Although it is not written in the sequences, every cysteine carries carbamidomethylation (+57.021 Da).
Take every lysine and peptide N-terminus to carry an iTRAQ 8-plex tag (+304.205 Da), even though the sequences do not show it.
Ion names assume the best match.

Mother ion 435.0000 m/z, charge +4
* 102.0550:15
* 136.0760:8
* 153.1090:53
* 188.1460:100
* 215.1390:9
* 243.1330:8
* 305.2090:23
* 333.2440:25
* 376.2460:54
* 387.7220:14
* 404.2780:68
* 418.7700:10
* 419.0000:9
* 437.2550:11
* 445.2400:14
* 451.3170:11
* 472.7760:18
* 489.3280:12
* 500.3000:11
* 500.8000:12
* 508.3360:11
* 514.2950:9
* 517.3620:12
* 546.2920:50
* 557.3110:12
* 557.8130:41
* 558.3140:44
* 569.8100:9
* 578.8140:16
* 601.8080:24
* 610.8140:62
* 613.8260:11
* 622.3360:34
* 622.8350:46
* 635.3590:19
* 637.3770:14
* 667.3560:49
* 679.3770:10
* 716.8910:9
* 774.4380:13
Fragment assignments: y1+ (451.3170); y2+ (508.3360); y3+ (637.3770); y4+ (774.4380); y4++ (387.7220); y5++ (437.2550); y6++ (472.7760); y7++ (546.2920); y8++ (610.8140); y9++ (667.3560); y9+++ (445.2400); b1+ (404.2780); b2+ (517.3620); y7-CH4SO++ (514.2950); y8-CH4SO++ (578.8140); y8-H2O++ (601.8080); y9-CH4SO++ (635.3590); precursor-CH4SO++++ (419.0000); imm E (102.0550); tag ion (305.2090)
Candidates, best first:
1. VLEM[Oxidation]AVHEGK (99%)
Calculated monoisotopic mass: 1735.9752 Da | Precursor error: -2.5 ppm | Intensity explained: 47% | Bonds covered: 9 of 9 | Protein match: ATP-dependent clp protease ATP-binding subunit (clpC, A0A6B9XNB8) | Protein positions: 87-96

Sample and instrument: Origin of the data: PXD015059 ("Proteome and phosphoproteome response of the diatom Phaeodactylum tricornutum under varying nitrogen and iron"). This one is from Phaeodactylum tricornutum. Sample conditions: material: cells. Enzyme: trypsin. The experiment used LTQ Orbitrap Velos as its mass spectrometer.